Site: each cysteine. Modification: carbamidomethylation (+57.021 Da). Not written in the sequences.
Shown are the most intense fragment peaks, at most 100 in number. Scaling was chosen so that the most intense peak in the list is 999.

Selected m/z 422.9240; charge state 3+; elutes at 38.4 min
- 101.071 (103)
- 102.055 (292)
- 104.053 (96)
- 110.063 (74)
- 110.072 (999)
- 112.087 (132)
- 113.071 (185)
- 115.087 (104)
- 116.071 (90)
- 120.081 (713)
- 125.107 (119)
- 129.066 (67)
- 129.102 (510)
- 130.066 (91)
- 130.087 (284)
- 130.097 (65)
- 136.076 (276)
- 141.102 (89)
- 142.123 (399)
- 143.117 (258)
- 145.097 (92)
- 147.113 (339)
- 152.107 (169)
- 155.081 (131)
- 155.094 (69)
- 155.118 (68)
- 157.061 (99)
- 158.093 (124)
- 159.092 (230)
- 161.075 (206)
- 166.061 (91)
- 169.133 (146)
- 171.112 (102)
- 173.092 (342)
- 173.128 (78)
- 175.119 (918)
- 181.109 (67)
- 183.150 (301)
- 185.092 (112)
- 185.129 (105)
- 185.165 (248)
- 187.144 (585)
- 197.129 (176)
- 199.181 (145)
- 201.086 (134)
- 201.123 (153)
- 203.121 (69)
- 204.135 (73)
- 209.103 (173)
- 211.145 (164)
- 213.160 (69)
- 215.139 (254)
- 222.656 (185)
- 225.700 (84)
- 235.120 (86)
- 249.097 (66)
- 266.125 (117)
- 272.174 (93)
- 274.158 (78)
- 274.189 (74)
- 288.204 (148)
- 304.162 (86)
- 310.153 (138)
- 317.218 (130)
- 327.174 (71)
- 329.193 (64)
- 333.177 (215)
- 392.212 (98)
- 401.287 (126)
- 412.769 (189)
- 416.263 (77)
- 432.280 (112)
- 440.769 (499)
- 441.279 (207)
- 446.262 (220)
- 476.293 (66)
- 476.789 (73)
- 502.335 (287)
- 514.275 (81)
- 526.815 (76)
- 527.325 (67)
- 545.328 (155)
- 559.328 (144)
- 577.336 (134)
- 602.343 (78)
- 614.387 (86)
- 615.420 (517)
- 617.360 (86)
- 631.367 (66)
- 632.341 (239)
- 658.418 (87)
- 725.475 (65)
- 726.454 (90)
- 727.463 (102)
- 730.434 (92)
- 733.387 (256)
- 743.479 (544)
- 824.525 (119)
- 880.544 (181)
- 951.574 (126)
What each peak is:
* 175.12 = y1
* 288.20 = y2
* 401.29 = y3
* 502.34 = y4
* 615.42 = y5
* 743.48 = y6
* 880.54 = y7
* 440.77 = y7++
* 951.57 = y8
* 476.29 = y8++
* 526.82 = y9++
* 577.34 = y10++
* 215.14 = b2
* 158.09 = y1-NH3
* 725.48 = y6-H2O
* 726.45 = y6-NH3
* 197.13 = b2-H2O
* 187.14 = a2
* 310.15 = int. TAH
* 101.07 = imm(Q)
* 110.07 = imm(H)
* 112.09 = imm(R-NH3)
Peptide matches:
- LTTAHQLTLLR | confident
Bond coverage: 10 of 10
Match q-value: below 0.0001

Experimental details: Organism of origin: Streptomyces peucetius subsp. caesius. Peptides were produced with trypsin as the protease. Note that the data were acquired on Q Exactive HF with HCD fragmentation.